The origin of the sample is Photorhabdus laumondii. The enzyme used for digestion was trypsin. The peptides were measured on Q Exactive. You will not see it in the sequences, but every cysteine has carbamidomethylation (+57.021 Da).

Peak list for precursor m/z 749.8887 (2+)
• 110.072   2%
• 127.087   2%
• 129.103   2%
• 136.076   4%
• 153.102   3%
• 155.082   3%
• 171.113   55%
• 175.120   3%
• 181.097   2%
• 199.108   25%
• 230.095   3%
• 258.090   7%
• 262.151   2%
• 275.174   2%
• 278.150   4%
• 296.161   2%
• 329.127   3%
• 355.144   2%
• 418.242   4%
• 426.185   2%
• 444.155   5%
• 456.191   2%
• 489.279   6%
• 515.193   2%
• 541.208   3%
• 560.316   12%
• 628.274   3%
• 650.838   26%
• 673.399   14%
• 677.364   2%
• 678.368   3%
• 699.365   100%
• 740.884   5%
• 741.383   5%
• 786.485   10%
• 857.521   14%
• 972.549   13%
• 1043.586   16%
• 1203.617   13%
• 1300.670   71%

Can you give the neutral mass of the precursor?
Multiplying (m/z − 1.00728) by 2 gives a neutral mass of 1497.763 Da.

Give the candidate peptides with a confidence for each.
TPPCADALIAAGVSR
How sure: very strong, 99%

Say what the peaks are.
699.365 = y14^2, 1300.670 = y13, 171.113 = a2, 650.838 = y13^2, 199.108 = b2, 1043.586 = y11, 673.399 = y7, 857.521 = y9, 1203.617 = y12, 972.549 = y10, 560.316 = y6, 786.485 = y8, 258.090 = PC internal, 489.279 = y5, 741.383 = precursor-18^2 iso1, 740.884 = precursor-18^2, 444.155 = PCAD internal, 418.242 = y4, 278.150 = b3-18, 175.120 = y1, 628.274 = PCADAL internal, 541.208 = PPCAD internal, 230.095 = PC-28 internal, 329.127 = PCA internal, 296.161 = b3, 355.144 = PPC internal, 181.097 = b2-18, 456.191 = b4, 262.151 = y2, 426.185 = PPCA internal, 515.193 = PCADA internal

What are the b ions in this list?
b2, b3 and b4.

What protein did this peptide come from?
Riboflavin biosynthesis protein RibD (ribD, A0A6L9JQX8), residues 75 to 89.